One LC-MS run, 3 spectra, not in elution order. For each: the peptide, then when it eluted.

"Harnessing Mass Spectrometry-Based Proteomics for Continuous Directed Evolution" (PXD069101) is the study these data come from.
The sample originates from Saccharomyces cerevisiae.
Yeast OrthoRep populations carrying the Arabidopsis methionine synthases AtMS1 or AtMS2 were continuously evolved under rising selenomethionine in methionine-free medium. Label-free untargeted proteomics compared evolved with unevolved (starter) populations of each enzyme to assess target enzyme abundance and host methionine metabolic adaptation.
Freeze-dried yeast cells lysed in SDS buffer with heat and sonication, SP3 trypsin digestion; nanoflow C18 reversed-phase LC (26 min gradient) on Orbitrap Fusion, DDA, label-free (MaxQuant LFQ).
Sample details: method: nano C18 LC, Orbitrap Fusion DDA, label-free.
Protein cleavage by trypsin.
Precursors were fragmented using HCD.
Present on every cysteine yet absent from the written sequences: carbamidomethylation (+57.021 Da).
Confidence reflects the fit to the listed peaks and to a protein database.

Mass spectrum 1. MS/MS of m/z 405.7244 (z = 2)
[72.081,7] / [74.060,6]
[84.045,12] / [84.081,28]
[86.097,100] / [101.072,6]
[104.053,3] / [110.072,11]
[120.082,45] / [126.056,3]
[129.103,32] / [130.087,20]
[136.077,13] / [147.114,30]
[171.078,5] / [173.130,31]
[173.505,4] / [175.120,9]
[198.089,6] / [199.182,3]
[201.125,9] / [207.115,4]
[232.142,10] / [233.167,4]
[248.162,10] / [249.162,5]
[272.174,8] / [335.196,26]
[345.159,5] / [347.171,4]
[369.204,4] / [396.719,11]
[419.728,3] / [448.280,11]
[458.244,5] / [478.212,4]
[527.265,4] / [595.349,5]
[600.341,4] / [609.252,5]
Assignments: 74.060 is imm T; 84.045 is imm Q-NH3; 84.081 is imm K-NH3; 86.097 is imm L/I; 101.072 is a1; 120.082 is imm F; 129.103 is y1-H2O; 130.087 is y1-NH3; 147.114 is y1; 173.130 is int. LS-CO; 198.089 is b2-H2O; 201.125 is int. LS; 248.162 is y2; 335.196 is y3; 345.159 is b3-H2O; 396.719 is precursor-H2O²⁺; 448.280 is y4; 458.244 is b4-H2O; 595.349 is y5
Rank 1: QSFLSTK, probability 0.99
RT (min): 10.4

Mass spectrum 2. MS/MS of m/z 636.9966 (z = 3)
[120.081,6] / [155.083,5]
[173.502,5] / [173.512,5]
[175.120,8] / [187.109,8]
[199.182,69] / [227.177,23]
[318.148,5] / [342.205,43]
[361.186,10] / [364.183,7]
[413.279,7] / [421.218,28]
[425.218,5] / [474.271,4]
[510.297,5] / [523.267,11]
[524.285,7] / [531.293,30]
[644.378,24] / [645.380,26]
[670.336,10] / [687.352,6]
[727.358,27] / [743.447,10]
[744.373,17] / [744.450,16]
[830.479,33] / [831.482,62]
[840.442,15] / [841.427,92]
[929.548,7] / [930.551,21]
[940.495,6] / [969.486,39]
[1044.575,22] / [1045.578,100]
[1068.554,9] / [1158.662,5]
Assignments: 120.081 is imm F; 175.120 is y1; 318.148 is int. PGY; 342.205 is int. LEV; 364.183 is b7²⁺; 421.218 is y7²⁺; 425.218 is y3; 523.267 is b5; 524.285 is y4; 670.336 is b6; 687.352 is y5; 727.358 is b7; 744.373 is y6; 840.442 is b8; 841.427 is y7; 940.495 is y8; 969.486 is b9; 1068.554 is b10
Rank 1: HGSQLFGLEVPGYVYSR, probability 0.99
RT (min): 23.9

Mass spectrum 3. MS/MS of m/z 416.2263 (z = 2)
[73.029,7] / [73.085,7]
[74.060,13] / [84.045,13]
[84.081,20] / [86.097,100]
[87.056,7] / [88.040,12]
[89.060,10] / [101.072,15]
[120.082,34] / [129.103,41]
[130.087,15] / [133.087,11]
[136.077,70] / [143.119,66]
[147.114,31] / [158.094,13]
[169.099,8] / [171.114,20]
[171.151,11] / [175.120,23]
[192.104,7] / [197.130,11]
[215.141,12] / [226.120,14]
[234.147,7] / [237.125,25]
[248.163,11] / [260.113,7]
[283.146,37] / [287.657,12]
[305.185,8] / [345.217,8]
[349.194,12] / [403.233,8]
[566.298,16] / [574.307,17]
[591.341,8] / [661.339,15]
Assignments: 84.045 is imm Q-NH3; 84.081 is imm K-NH3; 86.097 is imm L/I; 101.072 is imm Q; 129.103 is y1-H2O; 130.087 is y1-NH3; 143.119 is a2; 147.114 is y1; 171.114 is b2; 287.657 is y5²⁺; 349.194 is y3; 574.307 is y5; 661.339 is y6
Rank 1: GLSPQMAK, probability 0.98
RT (min): 8.9